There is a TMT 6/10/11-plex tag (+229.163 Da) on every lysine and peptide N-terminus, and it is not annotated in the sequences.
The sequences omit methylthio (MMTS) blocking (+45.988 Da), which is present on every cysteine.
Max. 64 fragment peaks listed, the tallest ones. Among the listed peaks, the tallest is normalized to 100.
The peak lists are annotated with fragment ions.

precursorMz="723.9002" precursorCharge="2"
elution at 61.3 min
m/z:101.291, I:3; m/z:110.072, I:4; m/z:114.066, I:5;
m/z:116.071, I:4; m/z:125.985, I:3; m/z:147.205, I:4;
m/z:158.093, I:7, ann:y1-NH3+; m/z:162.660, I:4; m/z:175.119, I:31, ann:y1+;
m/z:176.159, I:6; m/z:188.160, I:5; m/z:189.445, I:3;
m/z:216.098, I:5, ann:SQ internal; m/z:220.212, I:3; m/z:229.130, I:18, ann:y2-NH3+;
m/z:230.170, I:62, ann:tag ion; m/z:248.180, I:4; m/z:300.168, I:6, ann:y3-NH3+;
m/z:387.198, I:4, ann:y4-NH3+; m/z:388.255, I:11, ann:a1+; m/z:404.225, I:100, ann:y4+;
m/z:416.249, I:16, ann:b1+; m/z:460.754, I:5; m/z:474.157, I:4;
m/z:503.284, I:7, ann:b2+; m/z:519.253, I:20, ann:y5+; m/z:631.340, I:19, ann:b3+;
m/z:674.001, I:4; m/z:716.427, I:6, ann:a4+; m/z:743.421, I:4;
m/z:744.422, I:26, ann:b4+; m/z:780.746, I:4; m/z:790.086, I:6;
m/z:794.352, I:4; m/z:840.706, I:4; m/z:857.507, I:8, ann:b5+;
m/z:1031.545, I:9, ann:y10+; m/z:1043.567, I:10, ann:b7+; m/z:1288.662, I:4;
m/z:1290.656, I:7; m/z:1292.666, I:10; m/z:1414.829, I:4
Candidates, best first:
1. WSQLLAN[Deamidated]SAAR | 0.99
Molecular formula: C61[13C]4H104N17[15N]O19
Monoisotopic mass: 1445.7830 Da
Precursor error: +2.0 ppm
Backbone bonds with an ion: 8 of 10
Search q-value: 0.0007
From protein: Spectrin alpha chain, non-erythrocytic 1 (SPTAN1, G1T346)
Protein's organism: Oryctolagus cuniculus
Observed mass: 1445.786 Da
Residues whose order the peaks leave open: S8-A10

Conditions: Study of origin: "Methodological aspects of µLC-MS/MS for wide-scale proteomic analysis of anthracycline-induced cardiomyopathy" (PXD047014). Sample from Oryctolagus cuniculus. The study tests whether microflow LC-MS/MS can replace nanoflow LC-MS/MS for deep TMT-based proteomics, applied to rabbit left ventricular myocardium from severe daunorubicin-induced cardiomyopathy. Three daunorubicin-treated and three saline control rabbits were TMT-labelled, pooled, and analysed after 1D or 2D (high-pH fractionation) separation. Sample conditions: strain: New Zealand White; material: left ventricular myocardium; tmt channels: daunorubicin-treated and saline control, 3 animals each. The peptides come from proteins digested with trypsin. MS2 spectra: HCD, acquired on Q Exactive.